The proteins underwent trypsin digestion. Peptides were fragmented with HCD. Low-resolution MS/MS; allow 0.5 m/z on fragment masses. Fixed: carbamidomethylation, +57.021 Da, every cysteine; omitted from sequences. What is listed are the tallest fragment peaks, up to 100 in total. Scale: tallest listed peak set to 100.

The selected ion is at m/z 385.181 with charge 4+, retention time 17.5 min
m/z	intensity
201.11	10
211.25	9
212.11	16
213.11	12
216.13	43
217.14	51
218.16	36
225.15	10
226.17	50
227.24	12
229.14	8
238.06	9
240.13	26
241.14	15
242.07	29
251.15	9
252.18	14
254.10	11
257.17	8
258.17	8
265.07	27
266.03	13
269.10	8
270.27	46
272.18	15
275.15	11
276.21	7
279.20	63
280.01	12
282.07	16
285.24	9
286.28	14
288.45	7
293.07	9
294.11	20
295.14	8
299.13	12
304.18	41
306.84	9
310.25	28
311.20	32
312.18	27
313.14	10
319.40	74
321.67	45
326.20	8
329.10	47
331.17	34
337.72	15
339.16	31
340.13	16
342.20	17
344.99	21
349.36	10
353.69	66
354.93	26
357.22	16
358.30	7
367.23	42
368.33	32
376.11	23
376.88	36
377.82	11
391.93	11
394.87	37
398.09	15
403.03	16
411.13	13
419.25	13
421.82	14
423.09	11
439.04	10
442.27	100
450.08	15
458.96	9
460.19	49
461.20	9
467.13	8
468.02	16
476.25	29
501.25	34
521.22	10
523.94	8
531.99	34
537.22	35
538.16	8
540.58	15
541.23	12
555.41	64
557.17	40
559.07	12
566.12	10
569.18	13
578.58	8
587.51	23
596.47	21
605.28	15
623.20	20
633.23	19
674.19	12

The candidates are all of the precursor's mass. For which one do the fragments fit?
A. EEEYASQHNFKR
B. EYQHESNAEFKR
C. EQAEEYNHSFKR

C fits best.

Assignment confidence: 99%
Ion assignments:
| m/z | ion |
|---|---|
| 329.10 | b3 |
| 394.87 | y6^2 |
| 537.22 | y4 |
| 501.25 | b8^2 |
| 476.25 | y7^2 |
| 605.28 | y9^2 |
| 258.17 | b2 |
| 538.16 | y4 M+1 |